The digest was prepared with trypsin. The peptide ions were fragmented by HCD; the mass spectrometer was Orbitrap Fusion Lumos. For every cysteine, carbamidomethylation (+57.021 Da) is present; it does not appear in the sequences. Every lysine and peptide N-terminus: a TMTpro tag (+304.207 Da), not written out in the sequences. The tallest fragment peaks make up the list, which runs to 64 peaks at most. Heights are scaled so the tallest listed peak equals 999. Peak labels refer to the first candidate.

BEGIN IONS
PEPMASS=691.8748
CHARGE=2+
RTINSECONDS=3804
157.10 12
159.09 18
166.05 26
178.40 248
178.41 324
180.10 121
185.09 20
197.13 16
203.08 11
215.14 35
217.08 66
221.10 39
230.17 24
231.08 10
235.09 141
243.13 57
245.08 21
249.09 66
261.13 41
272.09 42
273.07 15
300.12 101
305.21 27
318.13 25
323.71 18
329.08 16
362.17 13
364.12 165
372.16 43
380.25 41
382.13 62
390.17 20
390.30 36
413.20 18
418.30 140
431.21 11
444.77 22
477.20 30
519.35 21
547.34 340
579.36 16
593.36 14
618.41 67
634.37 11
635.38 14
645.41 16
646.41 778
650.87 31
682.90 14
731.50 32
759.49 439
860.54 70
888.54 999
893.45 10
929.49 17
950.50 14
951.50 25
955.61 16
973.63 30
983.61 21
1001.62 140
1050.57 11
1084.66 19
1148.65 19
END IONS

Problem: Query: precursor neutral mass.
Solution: 1381.735 Da; that is (m/z − 1.00728) times 2.

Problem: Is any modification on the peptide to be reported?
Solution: Yes. Present: oxidation on M7.

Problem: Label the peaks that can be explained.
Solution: 235.09 y2; 382.13 y3; 418.30 b1; 547.34 b2; 646.41 b3; 759.49 b4; 888.54 b5; 1001.62 b6; 1148.65 b7; 217.08 y2-H2O; 318.13 y3-CH4SO; 364.12 y3-H2O; 431.21 y4-CH4SO; 477.20 y4-H2O; 983.61 b6-H2O; 1084.66 b7-CH4SO; 390.30 a1; 519.35 a2; 618.41 a3; 731.50 a4; 860.54 a5; 973.63 a6; 215.14 internal-IE-CO; 221.10 internal-M(+15.99)T-CO; 231.08 internal-M(+15.99)T-H2O; 243.13 internal-IE; 249.09 internal-M(+15.99)T; 261.13 internal-IM(+15.99); 362.17 internal-IM(+15.99)T; 372.16 internal-EIM(+15.99)-H2O; 390.17 internal-EIM(+15.99); 305.21 intact tag

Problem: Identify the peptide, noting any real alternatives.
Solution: IEVIEIM(+15.99)TD (confidence 0.99)

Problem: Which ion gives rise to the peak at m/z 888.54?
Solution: m/z 888.54 represents b5, namely the first 5 residues (IEVIE), charge 1+.

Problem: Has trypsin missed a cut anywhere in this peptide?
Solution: None present.

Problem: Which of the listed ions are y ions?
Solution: y2 and y3.